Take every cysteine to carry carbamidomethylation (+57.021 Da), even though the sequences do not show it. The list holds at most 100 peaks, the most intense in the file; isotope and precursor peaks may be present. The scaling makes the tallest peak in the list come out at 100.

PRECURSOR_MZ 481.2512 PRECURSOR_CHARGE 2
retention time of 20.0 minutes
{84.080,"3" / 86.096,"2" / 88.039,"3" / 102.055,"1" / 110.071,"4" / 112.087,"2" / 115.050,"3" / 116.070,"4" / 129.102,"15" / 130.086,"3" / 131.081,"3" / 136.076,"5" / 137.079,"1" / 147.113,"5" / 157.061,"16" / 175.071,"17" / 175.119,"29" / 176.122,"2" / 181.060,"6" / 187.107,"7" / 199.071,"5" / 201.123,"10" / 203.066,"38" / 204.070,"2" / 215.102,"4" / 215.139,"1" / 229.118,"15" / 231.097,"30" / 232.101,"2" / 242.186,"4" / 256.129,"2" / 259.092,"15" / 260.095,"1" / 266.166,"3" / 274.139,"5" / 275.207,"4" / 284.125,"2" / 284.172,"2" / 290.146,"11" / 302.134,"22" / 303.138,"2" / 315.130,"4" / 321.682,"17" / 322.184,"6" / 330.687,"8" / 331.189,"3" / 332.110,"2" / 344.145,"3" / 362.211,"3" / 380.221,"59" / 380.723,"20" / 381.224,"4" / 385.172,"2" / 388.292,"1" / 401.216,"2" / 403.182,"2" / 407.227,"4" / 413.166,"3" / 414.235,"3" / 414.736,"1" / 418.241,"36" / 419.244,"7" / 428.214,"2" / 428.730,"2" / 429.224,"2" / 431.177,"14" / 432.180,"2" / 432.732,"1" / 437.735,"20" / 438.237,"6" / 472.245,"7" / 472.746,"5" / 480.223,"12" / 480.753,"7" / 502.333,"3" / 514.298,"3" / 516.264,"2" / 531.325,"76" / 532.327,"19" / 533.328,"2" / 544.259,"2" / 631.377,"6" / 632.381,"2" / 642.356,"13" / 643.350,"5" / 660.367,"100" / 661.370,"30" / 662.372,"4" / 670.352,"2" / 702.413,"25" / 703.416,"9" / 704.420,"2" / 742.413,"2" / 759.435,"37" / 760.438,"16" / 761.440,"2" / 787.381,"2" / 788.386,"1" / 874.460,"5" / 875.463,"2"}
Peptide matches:
#1 SDVELKDR | very high
Molecular formula: C39H68N12O16
Matched intensity: 77%
Bond coverage: 7 of 7
Protein: Small ribosomal subunit protein uS5 (rpsE, A0A1P8JJQ5)
Measured neutral mass: 960.488 Da
Termini: one end was not made by the enzyme
Interpreted peaks: 175.119 -> y1; 290.146 -> y2; 418.241 -> y3; 531.325 -> y4; 266.166 -> y4²⁺; 660.367 -> y5; 330.687 -> y5²⁺; 759.435 -> y6; 380.221 -> y6²⁺; 874.460 -> y7; 437.735 -> y7²⁺; 203.066 -> b2; 302.134 -> b3; 431.177 -> b4; 544.259 -> b5; 787.381 -> b7; 401.216 -> y3-NH3; 514.298 -> y4-NH3; 642.356 -> y5-H2O; 321.682 -> y5-H2O²⁺; 742.413 -> y6-NH3; 428.730 -> y7-H2O²⁺; 429.224 -> y7-NH3²⁺; 284.125 -> b3-H2O; 413.166 -> b4-H2O; 175.071 -> a2; 274.139 -> a3; 403.182 -> a4; 516.264 -> a5; 472.245 -> precursor-H2O²⁺; 187.107 -> int DV-CO; 201.123 -> int VE-CO; 215.102 -> int DV; 229.118 -> int VE; 242.186 -> int LK; 344.145 -> int DVE; 84.080 -> imm(K-NH3); 86.096 -> imm(L/I); 88.039 -> imm(D); 102.055 -> imm(E); 112.087 -> imm(R-NH3); 176.122 -> y1 iso1; 204.070 -> b2 iso1; 303.138 -> b3 iso1; 322.184 -> y5-H2O²⁺ iso1; 331.189 -> y5²⁺ iso1; 380.723 -> y6²⁺ iso1; 381.224 -> y6²⁺ iso2; 419.244 -> y3 iso1; 432.180 -> b4 iso1; 438.237 -> y7²⁺ iso1; 472.746 -> precursor-H2O²⁺ iso1; 532.327 -> y4 iso1; 533.328 -> y4 iso2; 661.370 -> y5 iso1; 662.372 -> y5 iso2; 760.438 -> y6 iso1; 761.440 -> y6 iso2; 788.386 -> b7 iso1; 875.463 -> y7 iso1

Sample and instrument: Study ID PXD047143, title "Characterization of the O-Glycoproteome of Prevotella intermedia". The sample comes from Prevotella intermedia ATCC 25611 = DSM 20706. Sample conditions: strain: ATCC 25611. Cleavage enzyme: trypsin. MS/MS acquired on Orbitrap Fusion Lumos.